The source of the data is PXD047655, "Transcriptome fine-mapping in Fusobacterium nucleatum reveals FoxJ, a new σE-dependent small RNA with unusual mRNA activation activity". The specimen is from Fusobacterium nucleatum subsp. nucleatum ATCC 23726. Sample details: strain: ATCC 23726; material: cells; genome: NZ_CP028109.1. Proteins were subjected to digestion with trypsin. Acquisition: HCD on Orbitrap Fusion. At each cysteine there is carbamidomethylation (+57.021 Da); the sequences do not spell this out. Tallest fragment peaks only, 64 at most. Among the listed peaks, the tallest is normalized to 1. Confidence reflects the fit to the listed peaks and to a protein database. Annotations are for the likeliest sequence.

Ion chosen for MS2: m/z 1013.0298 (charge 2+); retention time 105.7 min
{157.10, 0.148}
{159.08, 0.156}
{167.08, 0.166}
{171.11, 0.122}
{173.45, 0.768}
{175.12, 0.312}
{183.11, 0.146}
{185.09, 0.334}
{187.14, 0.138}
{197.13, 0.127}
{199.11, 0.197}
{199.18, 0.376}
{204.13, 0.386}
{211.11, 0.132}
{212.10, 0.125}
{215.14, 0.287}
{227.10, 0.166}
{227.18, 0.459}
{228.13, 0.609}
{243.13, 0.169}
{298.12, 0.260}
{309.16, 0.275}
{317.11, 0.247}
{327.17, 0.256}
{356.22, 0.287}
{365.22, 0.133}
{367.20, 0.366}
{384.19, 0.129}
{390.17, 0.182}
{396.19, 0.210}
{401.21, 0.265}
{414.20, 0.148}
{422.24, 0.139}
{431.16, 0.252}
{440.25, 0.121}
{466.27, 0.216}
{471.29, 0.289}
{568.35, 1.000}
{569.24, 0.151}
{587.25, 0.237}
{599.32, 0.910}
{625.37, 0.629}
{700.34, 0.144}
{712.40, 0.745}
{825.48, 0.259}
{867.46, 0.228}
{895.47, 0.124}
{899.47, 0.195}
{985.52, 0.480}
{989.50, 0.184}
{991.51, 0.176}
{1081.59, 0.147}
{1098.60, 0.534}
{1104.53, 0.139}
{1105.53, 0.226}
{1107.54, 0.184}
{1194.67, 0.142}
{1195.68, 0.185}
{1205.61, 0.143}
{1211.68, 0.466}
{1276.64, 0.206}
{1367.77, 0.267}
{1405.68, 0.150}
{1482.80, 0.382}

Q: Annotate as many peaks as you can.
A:
204.13 → y2 +GK
471.29 → y5 +PGI
568.35 → y6 +P
625.37 → y7 +G
712.40 → y8 +S
825.48 → y9 +L
985.52 → y10 +C
1098.60 → y11 +L
1211.68 → y12 +I
1367.77 → y14 +GV
1482.80 → y15 +N(+0.98)
899.47 → y18^2 +PSM
228.13 → b2 +LN
211.11 → b2-NH3
309.16 → internal GPPG
365.22 → internal PPGI
422.24 → internal PPGIG
431.16 → internal PSMN(+0.98)
587.25 → internal PSMN(+0.98)GV

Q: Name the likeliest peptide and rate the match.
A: LNPSMN(+0.98)GVILCLSGPPGIGK
Confidence: 99%

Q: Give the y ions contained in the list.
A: y2, y5, y6, y7, y8, y9, y10, y11, y12, y14, y15 and y18.